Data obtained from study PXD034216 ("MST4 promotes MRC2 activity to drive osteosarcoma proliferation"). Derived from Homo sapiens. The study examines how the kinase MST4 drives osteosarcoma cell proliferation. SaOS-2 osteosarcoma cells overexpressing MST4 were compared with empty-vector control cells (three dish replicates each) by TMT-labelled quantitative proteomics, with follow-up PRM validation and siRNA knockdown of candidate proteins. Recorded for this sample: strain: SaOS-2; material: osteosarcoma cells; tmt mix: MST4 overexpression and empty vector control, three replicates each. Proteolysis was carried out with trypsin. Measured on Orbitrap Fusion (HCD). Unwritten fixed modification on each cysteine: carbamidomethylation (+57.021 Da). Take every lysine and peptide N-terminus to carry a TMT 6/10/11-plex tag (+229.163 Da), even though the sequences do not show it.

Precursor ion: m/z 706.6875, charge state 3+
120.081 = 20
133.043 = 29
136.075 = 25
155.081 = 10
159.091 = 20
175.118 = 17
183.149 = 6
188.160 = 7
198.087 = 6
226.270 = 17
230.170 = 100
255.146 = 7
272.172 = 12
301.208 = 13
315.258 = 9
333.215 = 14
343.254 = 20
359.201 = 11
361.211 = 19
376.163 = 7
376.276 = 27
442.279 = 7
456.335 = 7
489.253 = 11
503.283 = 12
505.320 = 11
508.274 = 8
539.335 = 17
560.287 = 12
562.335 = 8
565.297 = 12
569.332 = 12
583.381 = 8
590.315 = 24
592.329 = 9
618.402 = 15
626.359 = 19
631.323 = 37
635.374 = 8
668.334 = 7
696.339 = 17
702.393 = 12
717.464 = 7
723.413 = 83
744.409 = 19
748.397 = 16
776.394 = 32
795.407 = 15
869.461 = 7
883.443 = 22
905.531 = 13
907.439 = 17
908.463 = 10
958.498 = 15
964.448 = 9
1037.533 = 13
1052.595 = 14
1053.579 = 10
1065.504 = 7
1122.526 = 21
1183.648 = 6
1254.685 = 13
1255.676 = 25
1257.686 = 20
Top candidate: ICSWMGTGLCPGPLSPR
Confidence: 0.99
Modifications: only the fixed ones
Formula: C89[13C]4H149N24[15N]O25S3
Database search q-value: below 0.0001
Source protein: ATPase family AAA domain-containing protein 3B (ATAD3B, Q5T9A4)
Location: 615-631
Taxon: Homo sapiens
Order not fixed by the main ion series: G12-L14
Peak annotations:
| m/z | ion |
|---|---|
| 175.12 | y1 +R |
| 272.17 | y2 +P |
| 359.20 | y3 +S |
| 626.36 | y6 +GPL |
| 723.41 | y7 +P |
| 883.44 | y8 +C |
| 343.25 | b1 +I |
| 503.28 | b2 +C |
| 590.32 | b3 +S |
| 776.39 | b4 +W |
| 907.44 | b5 +M |
| 964.45 | b6 +G |
| 1065.50 | b7 +T |
| 1122.53 | b8 +G |
| 255.15 | y2-NH3 |
| 315.26 | a1 |
| 748.40 | a4 |
| 133.04 | C(cam) immonium |
| 159.09 | W immonium |
| 230.17 | whole tag |